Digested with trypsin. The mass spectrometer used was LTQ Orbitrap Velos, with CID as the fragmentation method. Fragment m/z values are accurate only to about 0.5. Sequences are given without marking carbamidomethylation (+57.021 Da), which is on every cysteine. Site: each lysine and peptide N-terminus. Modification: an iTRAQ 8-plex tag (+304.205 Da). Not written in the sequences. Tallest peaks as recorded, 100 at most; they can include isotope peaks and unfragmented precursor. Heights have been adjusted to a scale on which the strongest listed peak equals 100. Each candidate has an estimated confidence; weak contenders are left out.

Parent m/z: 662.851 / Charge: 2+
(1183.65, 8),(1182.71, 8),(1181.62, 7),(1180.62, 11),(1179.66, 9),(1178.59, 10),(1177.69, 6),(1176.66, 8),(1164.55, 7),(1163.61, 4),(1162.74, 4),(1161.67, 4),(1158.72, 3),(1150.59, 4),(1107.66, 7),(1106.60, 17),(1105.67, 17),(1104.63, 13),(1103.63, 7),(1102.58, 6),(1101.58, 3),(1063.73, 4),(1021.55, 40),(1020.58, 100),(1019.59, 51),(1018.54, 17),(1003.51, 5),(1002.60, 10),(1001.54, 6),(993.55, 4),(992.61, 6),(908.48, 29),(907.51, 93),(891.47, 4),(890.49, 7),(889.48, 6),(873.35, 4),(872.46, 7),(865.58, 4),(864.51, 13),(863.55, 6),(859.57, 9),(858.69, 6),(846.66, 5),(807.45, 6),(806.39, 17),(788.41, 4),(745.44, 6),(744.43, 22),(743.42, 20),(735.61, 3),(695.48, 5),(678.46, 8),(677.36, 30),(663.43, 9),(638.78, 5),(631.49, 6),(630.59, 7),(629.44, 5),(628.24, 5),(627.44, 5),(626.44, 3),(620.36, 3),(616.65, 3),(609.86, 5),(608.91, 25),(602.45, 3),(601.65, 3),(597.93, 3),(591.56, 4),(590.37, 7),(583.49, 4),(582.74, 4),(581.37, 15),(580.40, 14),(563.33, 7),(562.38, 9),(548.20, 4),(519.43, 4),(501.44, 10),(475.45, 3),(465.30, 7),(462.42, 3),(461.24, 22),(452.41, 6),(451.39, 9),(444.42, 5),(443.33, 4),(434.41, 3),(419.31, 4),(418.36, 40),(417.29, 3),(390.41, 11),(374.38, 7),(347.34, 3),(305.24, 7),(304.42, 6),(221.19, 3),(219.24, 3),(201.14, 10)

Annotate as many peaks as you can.
a(1)+ (390.41); b(1)+ (418.36); b(1)+ 13C (419.31); y(4)-H2O+ (443.33); y(4)+ (461.24); y(4)+ 13C (462.42); b(2)-H2O+ (501.44); b(2)+ (519.43); y(5)+ (590.37); a(3)+ (620.36); y(6)+ (677.36); y(6)+ 13C (678.46); b(4)+ (735.61); y(7)-H2O+ (788.41); y(7)+ (806.39); y(7)+ 13C (807.45); b(5)+ (864.51); b(5)+ 13C (865.58); y(8)-H2O+ (889.48); y(8)-NH3+ (890.49); y(8)-NH3+ 13C (891.47); y(8)+ (907.51); y(8)+ 13C (908.48); b(6)+ (992.61); b(6)+ 13C (993.55); b(7)+ (1063.73); b(8)+ (1150.59)

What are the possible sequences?
1. LTESEQASR 99%

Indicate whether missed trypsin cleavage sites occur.
Count: 0.

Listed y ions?
y4, y5, y6, y7 and y8.

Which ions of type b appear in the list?
b1, b2, b4, b5, b6, b7 and b8.

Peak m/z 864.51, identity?
The peak at m/z 864.51 belongs to b(5)+, i.e. the first 5 residues (LTESE), charge 1+.